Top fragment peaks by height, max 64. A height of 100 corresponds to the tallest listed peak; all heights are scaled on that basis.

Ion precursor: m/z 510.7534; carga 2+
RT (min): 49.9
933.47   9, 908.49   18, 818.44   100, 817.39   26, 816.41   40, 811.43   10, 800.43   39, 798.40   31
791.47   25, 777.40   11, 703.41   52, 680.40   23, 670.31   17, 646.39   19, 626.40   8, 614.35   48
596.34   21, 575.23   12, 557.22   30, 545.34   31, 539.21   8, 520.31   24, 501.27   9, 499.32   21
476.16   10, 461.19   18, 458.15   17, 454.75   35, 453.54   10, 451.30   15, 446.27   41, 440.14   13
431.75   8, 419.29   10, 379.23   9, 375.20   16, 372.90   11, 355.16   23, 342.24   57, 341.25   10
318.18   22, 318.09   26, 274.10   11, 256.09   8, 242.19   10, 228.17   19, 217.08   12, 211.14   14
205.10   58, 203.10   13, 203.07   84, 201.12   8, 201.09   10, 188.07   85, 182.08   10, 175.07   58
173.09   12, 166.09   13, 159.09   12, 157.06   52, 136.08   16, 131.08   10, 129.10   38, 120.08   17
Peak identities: 205.10 -> y1 +W, 318.18 -> y2 +L, 446.27 -> y3 +K, 545.34 -> y4 +V, 646.39 -> y5 +T, 703.41 -> y6 +G, 818.44 -> y7 +D, 933.47 -> y8 +D, 203.07 -> b2 +SD, 318.09 -> b3 +D, 476.16 -> b5 +GT, 575.23 -> b6 +V, 816.41 -> b8 +KL, 800.43 -> y7-H2O, 458.15 -> b5-H2O, 557.22 -> b6-H2O, 798.40 -> b8-H2O, 175.07 -> a2, 201.12 -> TV internal, 228.17 -> VK internal, 242.19 -> KL internal, 256.09 -> DGT-H2O internal, 274.10 -> DGT internal, 341.25 -> VKL internal, 159.09 -> Imm-W
Peptide call: SDDGTVKLW, 50%; alternatively SDDGTVKIW, 50%
These differ only by I and L, which have the same mass.
Precursor neutral mass: 1019.492 Da

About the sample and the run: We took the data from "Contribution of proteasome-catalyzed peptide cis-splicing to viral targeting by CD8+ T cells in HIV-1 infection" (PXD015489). Species of origin: Homo sapiens. Sample conditions: strain: C8166; material: T cell line cells; treatment: HIV-1 IIIB infection; extract: HLA class I-bound peptides (W6/32 immunoprecipitation). The peptides were measured without protease digestion. Recorded on Orbitrap Fusion Lumos.